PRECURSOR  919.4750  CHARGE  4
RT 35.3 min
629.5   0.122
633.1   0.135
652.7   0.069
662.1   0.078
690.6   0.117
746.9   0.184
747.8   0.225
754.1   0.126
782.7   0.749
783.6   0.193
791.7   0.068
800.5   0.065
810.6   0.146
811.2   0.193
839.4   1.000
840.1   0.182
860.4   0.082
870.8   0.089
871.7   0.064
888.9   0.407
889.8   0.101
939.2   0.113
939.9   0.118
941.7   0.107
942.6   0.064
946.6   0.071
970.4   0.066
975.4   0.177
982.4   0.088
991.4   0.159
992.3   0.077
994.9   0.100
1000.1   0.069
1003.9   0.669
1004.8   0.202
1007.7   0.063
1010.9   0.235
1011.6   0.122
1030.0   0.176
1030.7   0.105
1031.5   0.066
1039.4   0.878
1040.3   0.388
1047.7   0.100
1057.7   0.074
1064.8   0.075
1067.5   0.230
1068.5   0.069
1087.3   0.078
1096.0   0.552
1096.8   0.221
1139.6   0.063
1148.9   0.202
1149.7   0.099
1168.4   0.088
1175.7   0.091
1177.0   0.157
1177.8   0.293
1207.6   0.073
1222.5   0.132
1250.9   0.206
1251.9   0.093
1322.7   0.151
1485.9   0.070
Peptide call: KDTLTEEETQFYIAETVLAIDSIH[+57.0215]QLGFIHR (50%); KDTLTEEETQFYIAETVLAID[+57.0215]SIHQLGFIHR (10%); KDTLTEEETQFYIAETVLAIDSIHQLGFIH[+57.0215]R (10%)
The peaks do not settle the modification site.
Observed mass: 3673.871 Da
Interpreted peaks under the best match:
- y_5, 629.5
- y_10²⁺, 633.1
- b_11²⁺, 662.1
- y_11²⁺, 690.6
- y_12²⁺, 746.9
- y_13²⁺, 782.7
- y_14²⁺, 839.4
- y_15²⁺, 888.9
- y_16²⁺, 939.2
- b_8, 946.6
- b_17²⁺, 1000.1
- y_17²⁺, 1003.9
- y_18²⁺, 1039.4
- y_19²⁺, 1096.0
- b_20-H2O²⁺, 1139.6
- b_20²⁺, 1148.9
- b_10, 1175.7
- y_20²⁺ or y_30-H2O³⁺, 1177.0
- y_21²⁺, 1250.9
- b_11, 1322.7

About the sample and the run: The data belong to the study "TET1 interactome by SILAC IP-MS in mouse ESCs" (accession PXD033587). This one is from Mus musculus. Proteolytic enzyme: trypsin. Setup: LTQ Orbitrap Velos, CID. Fragments were measured at unit resolution, so match them within 0.5 m/z.